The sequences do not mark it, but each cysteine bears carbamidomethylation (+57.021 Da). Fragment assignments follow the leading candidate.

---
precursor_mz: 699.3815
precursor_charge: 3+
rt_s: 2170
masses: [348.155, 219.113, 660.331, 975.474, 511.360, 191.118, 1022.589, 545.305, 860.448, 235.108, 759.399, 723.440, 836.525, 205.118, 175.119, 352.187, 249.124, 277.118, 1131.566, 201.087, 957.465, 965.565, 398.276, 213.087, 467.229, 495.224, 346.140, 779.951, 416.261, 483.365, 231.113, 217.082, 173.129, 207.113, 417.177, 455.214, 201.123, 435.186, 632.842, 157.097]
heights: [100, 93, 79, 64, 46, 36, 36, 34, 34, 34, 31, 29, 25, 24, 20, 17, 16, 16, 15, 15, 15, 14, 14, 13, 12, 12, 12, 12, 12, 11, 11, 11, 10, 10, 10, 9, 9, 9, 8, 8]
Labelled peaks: 157.097 is internal-GV; 173.129 is internal-TV-CO; 175.119 is y(1); 201.123 is internal-TV; 213.087 is internal-PD; 217.082 is internal-DT; 398.276 is b(4); 416.261 is y(3); 455.214 is internal-PDIE; 483.365 is a(5); 511.360 is b(5); 545.305 is y(4); 660.331 is y(5); 723.440 is b(7); 759.399 is y(6); 836.525 is b(8); 860.448 is y(7); 957.465 is y(8)-H2O; 965.565 is b(9); 975.474 is y(8); 1022.589 is b(10); 1131.566 is y(10)
Rank 1: KGVLLPDIEGVDTVDEQIR (prob. 99%)
PTMs: none; Molecular formula: C91H154N24O32; Monoisotopic mass: 2095.1161 Da; Bond coverage: 13 of 18; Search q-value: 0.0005; Protein: Putative 3,4-dihydroxyphenylacetate 2,3-dioxygenase (COPRO5265_0525, B5Y7Y6); Taxon: Coprothermobacter proteolyticus; Order not fixed by the main ion series: K1-L4, P6-D7, Q17-I18

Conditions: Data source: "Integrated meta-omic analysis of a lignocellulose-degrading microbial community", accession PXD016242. The sample: organism: SEM1b microbial consortium (Ruminiclostridium thermocellum, Coprothermobacter proteolyticus, Methanothermobacter thermautotrophicus and others); material: cells from culture; medium: spruce cellulose medium; time: 13 h. The peptides result from digestion with trypsin. The instrument was Q Exactive, and the fragmentation method was HCD.